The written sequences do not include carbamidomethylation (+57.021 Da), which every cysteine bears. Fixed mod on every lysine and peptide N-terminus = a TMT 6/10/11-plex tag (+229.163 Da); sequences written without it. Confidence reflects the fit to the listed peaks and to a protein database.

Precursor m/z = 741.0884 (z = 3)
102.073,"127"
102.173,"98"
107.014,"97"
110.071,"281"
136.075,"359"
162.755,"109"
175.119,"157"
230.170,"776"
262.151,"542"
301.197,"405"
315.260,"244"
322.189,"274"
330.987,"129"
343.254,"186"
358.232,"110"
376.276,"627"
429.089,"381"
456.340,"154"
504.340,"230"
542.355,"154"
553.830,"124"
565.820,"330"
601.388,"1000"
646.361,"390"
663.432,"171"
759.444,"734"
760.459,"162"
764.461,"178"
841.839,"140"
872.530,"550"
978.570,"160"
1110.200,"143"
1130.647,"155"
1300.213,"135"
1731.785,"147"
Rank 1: ITSDLLSNGIDVYPQK
Estimated confidence: 0.99
Calculated mass: 2220.2407 Da | Bonds covered: 7 of 15 | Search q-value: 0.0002 | Observed mass: 2220.243 Da | Order not fixed by the main ion series: T2-D4, S7-Y13
Annotated peaks: 136.075 (immonium Y); 230.170 (whole tag); 301.197 (y3++); 315.260 (a1+); 343.254 (b1+); 376.276 (y1+); 504.340 (y2+); 565.820 (y8-H2O++); 601.388 (y3+); 646.361 (b4+); 759.444 (b5+); 872.530 (b6+)

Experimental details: Organism of origin: Rattus norvegicus. Conditions of this sample: strain: INS-1E; material: cell lysate; medium: Krebs-Ringer bicarbonate HEPES buffer; multiplexed conditions: high glucose 16.7 mM and low glucose 2.5 mM at 5, 30 and 60 min. For digestion, trypsin was used. Measured on LTQ Orbitrap Elite.